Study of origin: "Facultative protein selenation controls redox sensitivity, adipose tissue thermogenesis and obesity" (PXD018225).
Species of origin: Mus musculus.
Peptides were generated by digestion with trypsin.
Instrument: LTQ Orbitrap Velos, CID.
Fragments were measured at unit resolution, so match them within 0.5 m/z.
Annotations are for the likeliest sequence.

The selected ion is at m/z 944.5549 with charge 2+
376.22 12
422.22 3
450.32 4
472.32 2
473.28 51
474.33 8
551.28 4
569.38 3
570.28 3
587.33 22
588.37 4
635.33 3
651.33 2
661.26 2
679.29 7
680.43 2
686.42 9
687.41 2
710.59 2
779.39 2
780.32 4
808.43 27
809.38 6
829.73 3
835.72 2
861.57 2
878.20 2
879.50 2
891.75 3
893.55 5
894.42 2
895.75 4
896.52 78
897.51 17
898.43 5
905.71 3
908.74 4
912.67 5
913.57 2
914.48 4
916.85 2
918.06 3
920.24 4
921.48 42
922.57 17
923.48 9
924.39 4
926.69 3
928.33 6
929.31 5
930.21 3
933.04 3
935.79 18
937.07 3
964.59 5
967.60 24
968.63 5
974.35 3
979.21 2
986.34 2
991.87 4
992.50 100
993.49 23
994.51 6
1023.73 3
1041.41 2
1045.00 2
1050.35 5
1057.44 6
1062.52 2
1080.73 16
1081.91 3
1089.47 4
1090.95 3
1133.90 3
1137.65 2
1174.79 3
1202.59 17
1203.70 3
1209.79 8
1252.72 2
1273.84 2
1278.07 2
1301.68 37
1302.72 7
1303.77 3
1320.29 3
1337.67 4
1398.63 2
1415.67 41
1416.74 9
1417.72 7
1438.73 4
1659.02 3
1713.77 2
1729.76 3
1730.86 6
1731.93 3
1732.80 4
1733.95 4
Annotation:
376.22	y1 +K(tmt)
473.28	y2 +P
587.33	y3 +N
686.42	y4 +V
896.52	y6 +PL
967.60	y7 +A
1080.73	y8 +L
1209.79	y9 +E
1337.67	y10 +Q
1438.73	y11 +T
450.32	b2 +(tmt)-GY
551.28	b3 +T
679.29	b4 +Q
808.43	b5 +E
921.48	b6 +L
992.50	b7 +A
1089.47	b8 +P
1202.59	b9 +L
1301.68	b10 +V
1415.67	b11 +N
569.38	y3-H2O
879.50	y6-NH3
661.26	b4-H2O
1398.63	b11-NH3
422.22	a2
651.33	a4
780.32	a5
935.79	precursor-H2O 2+
474.33	y2 13C
588.37	y3 13C
680.43	b4 13C
687.41	y4 13C
809.38	b5 13C
897.51	y6 13C
922.57	b6 13C
968.63	y7 13C
993.49	b7 13C
1081.91	y8 13C
1203.70	b9 13C
1302.72	b10 13C
1416.74	b11 13C
Candidate: (tmt)-GYTQELAPLVNPK(tmt) [99%]
PTMs: a TMT 6/10/11-plex tag on the N-terminus and a TMT 6/10/11-plex tag on K13 | Precursor error: +4.3 ppm | Intensity explained: 77% | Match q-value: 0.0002 | Protein match: Oncostatin-M-specific receptor subunit beta (Osmr, O70458) | Protein positions: 615-627 | Taxon: Mus musculus | Neutral mass: 1887.095 Da